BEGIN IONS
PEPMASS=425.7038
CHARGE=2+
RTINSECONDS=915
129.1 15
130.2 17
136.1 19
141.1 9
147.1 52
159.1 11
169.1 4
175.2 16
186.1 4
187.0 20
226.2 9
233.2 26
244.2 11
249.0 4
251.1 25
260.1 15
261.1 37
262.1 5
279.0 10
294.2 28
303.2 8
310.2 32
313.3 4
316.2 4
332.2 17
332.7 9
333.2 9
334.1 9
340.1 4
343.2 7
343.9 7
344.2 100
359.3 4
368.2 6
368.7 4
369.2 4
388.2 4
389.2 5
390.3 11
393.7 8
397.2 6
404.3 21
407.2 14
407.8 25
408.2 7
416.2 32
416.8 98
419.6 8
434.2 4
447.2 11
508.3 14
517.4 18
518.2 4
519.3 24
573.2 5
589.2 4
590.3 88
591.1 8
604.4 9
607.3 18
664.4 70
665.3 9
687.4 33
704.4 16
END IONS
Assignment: YPADTAGR (confidence 0.98)
Modifications: none
Formula: C36H55N11O13
Error: -5.9 ppm
Explained intensity: 44%
Bond coverage: 6 of 7
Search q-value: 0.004
Precursor neutral mass: 849.393 Da
Stretches of unproven order: A6-G7
Assignments: y7²⁺ at 344.2, prec-H2O²⁺ at 416.8, y6 at 590.3, b2 at 261.1, y7 at 687.4, a2 at 233.2, y5 at 519.3, y4 at 404.3, b3 at 332.2, y1 at 175.2, y5²⁺ at 260.1, b4 at 447.2, y3 at 303.2, y6-NH3 at 573.2

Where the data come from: This sample is of Prymnesium parvum origin. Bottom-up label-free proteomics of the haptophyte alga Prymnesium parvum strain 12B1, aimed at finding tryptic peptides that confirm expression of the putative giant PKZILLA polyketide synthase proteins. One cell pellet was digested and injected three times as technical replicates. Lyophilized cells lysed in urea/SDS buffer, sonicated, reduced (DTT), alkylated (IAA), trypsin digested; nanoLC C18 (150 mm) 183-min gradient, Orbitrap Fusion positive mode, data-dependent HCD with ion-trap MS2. The sample: strain: 12B1; material: lyophilized cell pellet; extract: tryptic peptides (urea/SDS lysate). Peptides were produced with trypsin as the protease. Precursors were fragmented using CID; instrument: Orbitrap Fusion. Expect fragment mass errors of up to 0.5 m/z.